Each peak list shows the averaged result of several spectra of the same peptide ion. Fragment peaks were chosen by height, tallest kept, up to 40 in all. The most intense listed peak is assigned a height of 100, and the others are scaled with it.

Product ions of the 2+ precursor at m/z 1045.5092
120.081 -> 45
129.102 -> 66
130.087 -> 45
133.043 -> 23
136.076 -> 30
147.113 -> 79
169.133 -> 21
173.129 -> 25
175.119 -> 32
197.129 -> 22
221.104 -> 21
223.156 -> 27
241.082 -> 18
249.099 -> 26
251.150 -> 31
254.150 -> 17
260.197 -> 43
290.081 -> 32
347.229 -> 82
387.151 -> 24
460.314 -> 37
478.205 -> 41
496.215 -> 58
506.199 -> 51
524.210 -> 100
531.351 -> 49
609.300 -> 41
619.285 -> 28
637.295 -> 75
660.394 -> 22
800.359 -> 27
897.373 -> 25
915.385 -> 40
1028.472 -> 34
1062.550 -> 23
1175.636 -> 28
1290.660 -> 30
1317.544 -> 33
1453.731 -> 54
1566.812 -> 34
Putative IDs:
1) EEQHLYDLC[+57.0215]ELEALSLK: 99%
Modified residues: carbamidomethylation on C9
Backbone bonds with an ion: 13 of 16
Fragment assignments:
| m/z | ion |
|---|---|
| 147.113 | y1 |
| 260.197 | y2 |
| 347.229 | y3 |
| 460.314 | y4 |
| 531.351 | y5 |
| 660.394 | y6 |
| 1062.550 | y9 |
| 1175.636 | y10 |
| 1290.660 | y11 |
| 1453.731 | y12 |
| 1566.812 | y13 |
| 387.151 | b3 |
| 524.210 | b4 |
| 637.295 | b5 |
| 800.359 | b6 |
| 915.385 | b7 |
| 1028.472 | b8 |
| 1317.544 | b10 |
| 129.102 | y1-H2O |
| 130.087 | y1-NH3 |
| 241.082 | b2-H2O |
| 506.199 | b4-H2O |
| 619.285 | b5-H2O |
| 897.373 | b7-H2O |
| 496.215 | a4 |
| 609.300 | a5 |
| 223.156 | int HL-CO |
| 251.150 | int HL |
| 290.081 | int C[+57.0215]E |
| 133.043 | immonium C(cam) |
| 136.076 | immonium Y |

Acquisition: Organism of origin: Escherichia coli. Ions fragmented via HCD.